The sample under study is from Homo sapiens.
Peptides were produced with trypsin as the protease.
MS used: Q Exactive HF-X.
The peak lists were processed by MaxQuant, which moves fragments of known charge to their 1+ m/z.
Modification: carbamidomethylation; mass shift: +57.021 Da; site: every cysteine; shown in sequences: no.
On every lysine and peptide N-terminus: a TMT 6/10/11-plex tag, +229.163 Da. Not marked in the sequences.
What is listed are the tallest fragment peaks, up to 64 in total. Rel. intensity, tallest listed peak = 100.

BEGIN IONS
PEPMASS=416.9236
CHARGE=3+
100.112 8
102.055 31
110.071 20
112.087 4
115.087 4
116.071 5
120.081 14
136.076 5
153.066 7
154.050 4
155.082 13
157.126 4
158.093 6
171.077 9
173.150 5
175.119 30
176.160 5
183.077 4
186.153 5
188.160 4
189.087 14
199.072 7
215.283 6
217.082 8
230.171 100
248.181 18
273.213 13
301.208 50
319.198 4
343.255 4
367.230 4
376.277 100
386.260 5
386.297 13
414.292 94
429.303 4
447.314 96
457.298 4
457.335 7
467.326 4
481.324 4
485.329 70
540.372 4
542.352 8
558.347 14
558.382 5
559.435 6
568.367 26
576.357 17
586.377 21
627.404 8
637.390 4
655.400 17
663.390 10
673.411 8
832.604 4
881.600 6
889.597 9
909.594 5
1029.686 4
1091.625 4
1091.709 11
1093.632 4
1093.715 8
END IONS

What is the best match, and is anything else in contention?
ALATSEAK
Reliability: 0.99

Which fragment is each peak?
102.06 imm E | 171.08 TS-H2O internal | 189.09 TS internal | 199.07 SE-H2O internal | 217.08 SE internal | 230.17 whole tag | 273.21 a1 | 301.21 b1 | 376.28 y1 | 386.30 a2 | 414.29 b2 | 429.30 y2-H2O | 447.31 y2 | 457.34 a3 | 485.33 b3 | 558.35 y3-H2O | 558.38 a4 | 568.37 b4-H2O | 576.36 y3 | 586.38 b4 | 655.40 b5-H2O | 663.39 y4 | 673.41 b5

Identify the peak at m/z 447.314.
At m/z 447.314 the ion is y2, which denotes the last 2 residues (AK), charge 1+.

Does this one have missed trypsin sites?
No missed cleavages.